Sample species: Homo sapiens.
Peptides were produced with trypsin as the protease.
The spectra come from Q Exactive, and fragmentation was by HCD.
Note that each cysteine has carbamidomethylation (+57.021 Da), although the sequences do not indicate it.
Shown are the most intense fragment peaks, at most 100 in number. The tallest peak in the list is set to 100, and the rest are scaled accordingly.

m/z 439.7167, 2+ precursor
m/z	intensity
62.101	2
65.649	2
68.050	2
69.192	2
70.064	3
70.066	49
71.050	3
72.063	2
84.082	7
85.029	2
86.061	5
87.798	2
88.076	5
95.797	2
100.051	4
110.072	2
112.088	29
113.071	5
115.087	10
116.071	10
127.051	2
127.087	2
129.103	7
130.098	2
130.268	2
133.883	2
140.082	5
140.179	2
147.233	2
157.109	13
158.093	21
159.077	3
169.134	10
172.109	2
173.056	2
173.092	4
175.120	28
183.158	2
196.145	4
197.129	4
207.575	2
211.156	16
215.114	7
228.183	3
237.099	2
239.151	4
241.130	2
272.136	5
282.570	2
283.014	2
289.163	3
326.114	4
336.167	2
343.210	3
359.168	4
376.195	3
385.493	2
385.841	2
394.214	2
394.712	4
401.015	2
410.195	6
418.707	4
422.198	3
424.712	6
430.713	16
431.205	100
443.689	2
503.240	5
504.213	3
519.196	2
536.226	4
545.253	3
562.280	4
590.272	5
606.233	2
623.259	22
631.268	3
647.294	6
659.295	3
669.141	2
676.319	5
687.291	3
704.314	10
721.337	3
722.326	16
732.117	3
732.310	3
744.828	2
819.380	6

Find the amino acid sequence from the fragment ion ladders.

Neutral mass 877.419 Da (precursor m/z 439.7167, 2+).

The y series goes from the C-terminus, and its starting value is water plus a proton (19.018):
y1 175.120: +156.102 = R
y? 289.163: +114.043 = a mass that would fit N, or G + G
y? 376.195: +87.032 = S
y? 536.226: +160.031 = C(+57.02)
y? 623.259: +87.033 = S
y? 722.326: +99.067 = V
Step from the final y ion to the whole peptide (MH+): 156.10 = R

b series, reading in from the N-terminus, initial value a proton (1.007):
b? 343.210: +342.203 = an unresolved gap
b? 503.240: +160.030 = C(+57.02)
b? 590.272: +87.032 = S
b? 647.294: +57.022 = G
b? 704.314: +57.020 = G
From the final b ion to the whole peptide (MH+ minus water): 156.10 = R

The matched sequence, RVSCSGGR, has a theoretical mass of 877.419 Da.

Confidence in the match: very high
Ions assigned: 175.120: y1 | 289.163: y3 | 376.195: y4 | 536.226: y5 | 623.259: y6 | 722.326: y7 | 343.210: b3 | 503.240: b4 | 590.272: b5 | 647.294: b6 | 704.314: b7 | 157.109: y1-18 | 158.093: y1-17 | 215.114: y2-17 | 272.136: y3-17 | 359.168: y4-17 | 519.196: y5-17 | 606.233: y6-17 | 239.151: b2-17 | 687.291: b7-17 | 228.183: a2 | 562.280: a5 | 676.319: a7 | 430.713: prec-18(2+) | 431.205: prec-17(2+) | 112.088: imm(R-17)